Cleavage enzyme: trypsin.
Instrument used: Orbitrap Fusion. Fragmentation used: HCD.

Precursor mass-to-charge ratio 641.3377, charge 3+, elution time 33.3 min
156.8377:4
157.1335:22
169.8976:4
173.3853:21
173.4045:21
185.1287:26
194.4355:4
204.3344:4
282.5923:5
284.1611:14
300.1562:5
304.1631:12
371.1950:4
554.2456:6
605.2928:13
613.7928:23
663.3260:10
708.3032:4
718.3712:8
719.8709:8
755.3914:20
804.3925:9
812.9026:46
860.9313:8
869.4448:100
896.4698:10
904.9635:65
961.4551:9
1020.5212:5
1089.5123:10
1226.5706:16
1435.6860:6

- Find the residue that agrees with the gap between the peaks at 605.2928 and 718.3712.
  Gap 113.0784: leucine or isoleucine (L/I), residue mass 113.0841.

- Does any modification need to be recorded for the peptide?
  Yes, the peptide has deamidation on Q16.

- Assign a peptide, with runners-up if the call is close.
  1) IALDALVHQNELSVDQ(+0.98)R 99%

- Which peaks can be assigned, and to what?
  869.4448 y15++
904.9635 y16++
812.9026 y14++
185.1287 b2
613.7928 y10++
157.1335 a2
755.3914 y13++
1226.5706 y10
605.2928 y5
304.1631 y2
663.3260 y11++
1089.5123 y9
961.4551 y8
804.3925 y14-NH3++
860.9313 y15-NH3++
719.8709 y12++
718.3712 y6
300.1562 int ALD
371.1950 int ALDA